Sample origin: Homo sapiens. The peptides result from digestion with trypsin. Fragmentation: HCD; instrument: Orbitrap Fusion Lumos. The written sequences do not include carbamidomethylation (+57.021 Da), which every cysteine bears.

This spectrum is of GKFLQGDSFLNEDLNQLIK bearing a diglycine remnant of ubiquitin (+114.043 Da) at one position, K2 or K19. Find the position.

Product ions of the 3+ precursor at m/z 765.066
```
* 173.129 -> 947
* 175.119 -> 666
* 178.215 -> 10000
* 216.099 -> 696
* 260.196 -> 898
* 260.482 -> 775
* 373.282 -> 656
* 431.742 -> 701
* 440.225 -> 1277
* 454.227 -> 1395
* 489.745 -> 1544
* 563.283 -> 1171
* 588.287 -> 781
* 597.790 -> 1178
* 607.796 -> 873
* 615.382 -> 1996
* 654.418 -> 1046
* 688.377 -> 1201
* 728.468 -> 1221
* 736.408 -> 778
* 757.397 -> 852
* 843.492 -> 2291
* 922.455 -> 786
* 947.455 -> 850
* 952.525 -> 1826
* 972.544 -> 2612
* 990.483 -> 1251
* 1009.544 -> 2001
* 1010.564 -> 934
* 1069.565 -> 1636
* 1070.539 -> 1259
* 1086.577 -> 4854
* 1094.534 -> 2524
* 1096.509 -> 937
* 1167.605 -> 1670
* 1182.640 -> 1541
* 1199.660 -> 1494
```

K2 is the site: GK[+114.0429]FLQGDSFLNEDLNQLIK. y7+ at 843.492, y8+ at 972.544 and b9+ at 1094.534 can be matched with the modification on K2, but not with it on K19.

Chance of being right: 0.99
What each peak is:
mz,ion
260.196,y2+
373.282,y3+
615.382,y5+
728.468,y6+
843.492,y7+
972.544,y8+
1086.577,y9+
1199.660,y10+
688.377,b5+
947.455,b8+
1094.534,b9+
1182.640,y10-NH3+